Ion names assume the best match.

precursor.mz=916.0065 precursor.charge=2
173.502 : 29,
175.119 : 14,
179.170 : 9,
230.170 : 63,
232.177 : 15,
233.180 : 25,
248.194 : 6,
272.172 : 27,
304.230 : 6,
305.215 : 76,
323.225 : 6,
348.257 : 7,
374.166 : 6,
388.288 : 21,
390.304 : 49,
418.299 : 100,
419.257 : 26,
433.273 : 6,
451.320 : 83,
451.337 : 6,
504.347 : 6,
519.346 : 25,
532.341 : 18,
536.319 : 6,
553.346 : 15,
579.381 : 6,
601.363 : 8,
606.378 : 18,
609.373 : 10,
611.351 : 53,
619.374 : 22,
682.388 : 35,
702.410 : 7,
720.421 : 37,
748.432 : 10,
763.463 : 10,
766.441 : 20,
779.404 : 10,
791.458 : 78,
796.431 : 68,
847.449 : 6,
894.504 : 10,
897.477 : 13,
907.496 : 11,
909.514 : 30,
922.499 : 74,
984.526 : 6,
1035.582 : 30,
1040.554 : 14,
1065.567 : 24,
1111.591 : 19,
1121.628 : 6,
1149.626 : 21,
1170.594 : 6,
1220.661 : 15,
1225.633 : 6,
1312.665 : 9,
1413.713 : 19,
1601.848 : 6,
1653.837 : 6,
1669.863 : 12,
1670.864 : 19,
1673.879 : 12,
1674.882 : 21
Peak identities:
451.320 → y1 +K[+304.2071]
611.351 → y2 +C[+57.0215]
682.388 → y3 +A
796.431 → y4 +N
909.514 → y5 +I
1040.554 → y6 +M
1111.591 → y7 +A
1225.633 → y8 +N
1312.665 → y9 +S
1413.713 → y10 +T
418.299 → b1 +[+304.2071]-I
519.346 → b2 +T
606.378 → b3 +S
720.421 → b4 +N
791.458 → b5 +A
922.499 → b6 +M
1035.582 → b7 +I
1149.626 → b8 +N
1220.661 → b9 +A
779.404 → y4-NH3
702.410 → b4-H2O
390.304 → a1
763.463 → a5
894.504 → a6
1121.628 → a8
907.496 → precursor-NH3²⁺
374.166 → int(TSNA)
305.215 → whole tag
Possible identities: {"[+304.2071]-ITSNAMINAC[+57.0215]K[+304.2071]": "99%"}
Mods: a TMTpro tag on the N-terminus, carbamidomethylation on C10 and a TMTpro tag on K11
Theoretical neutral mass: 1829.9989 Da
Share of listed intensity explained: 64%
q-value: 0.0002
Protein match: Oxysterol-binding protein (Osbp2, D3ZHG4)
Position in protein: 348-358
Organism: Rattus norvegicus
Precursor neutral mass: 1829.998 Da
Residues the ladder does not order: none

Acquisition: The specimen is from Rattus norvegicus. Proteins were cut into peptides with trypsin. MS2 spectra: HCD, acquired on Orbitrap Fusion.